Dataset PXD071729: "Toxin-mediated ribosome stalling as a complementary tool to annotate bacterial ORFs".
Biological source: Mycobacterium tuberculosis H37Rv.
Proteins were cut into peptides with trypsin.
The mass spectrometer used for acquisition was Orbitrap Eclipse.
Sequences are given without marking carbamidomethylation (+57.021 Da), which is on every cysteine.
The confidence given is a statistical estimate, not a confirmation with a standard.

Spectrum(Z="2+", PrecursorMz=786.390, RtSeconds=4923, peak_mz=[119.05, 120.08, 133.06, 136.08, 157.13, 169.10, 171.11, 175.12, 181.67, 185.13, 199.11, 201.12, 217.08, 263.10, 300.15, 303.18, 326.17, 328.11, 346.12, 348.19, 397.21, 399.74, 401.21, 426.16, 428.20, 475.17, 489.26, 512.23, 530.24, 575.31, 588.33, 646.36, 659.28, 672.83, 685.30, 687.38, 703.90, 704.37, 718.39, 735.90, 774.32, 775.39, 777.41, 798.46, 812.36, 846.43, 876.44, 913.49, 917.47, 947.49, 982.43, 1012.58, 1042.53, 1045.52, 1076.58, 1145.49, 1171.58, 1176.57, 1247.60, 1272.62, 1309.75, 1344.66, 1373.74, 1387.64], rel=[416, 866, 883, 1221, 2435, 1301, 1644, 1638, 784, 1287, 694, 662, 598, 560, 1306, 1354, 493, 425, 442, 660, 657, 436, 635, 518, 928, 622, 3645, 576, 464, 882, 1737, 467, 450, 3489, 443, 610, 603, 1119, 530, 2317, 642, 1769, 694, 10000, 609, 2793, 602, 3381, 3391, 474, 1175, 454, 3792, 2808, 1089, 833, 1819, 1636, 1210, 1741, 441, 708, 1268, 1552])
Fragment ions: a(2) at 157.13, y(1) at 175.12, b(2) at 185.13, int DT at 217.08, b(3) at 300.15, y(2) at 303.18, int DTE-H2O at 328.11, int DTE at 346.12, y(6)++ at 399.74, b(4) at 401.21, int DTEE at 475.17, y(3) at 489.26, b(5)-H2O at 512.23, b(5) at 530.24, y(4) at 588.33, b(6) at 659.28, b(7) at 774.32, y(6) at 798.46, y(7) at 913.49, y(8) at 1042.53, y(9) at 1171.58, y(10) at 1272.62, y(11) at 1387.64
Call: ALDTEEDPIVWQR
P(correct): 99%
PTMs: none
Molecular formula: C69H106N18O24
Calculated monoisotopic mass: 1570.7627 Da
Intensity explained: 48%
Bond coverage: 10 of 12
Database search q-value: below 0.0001
Observed mass: 1570.765 Da
Order not fixed by the main ion series: A1-L2, P8-I9
Likely also present: DLPAMQAAAETAVER, 2+, precursor 786.89. Ions: b(3) at 326.17, b(4) at 397.21, y(5) at 575.31, y(7) at 775.39, y(8) at 846.43, y(9) at 917.47, y(10) at 1045.52, y(11) at 1176.57, y(12) at 1247.60, y(13) at 1344.66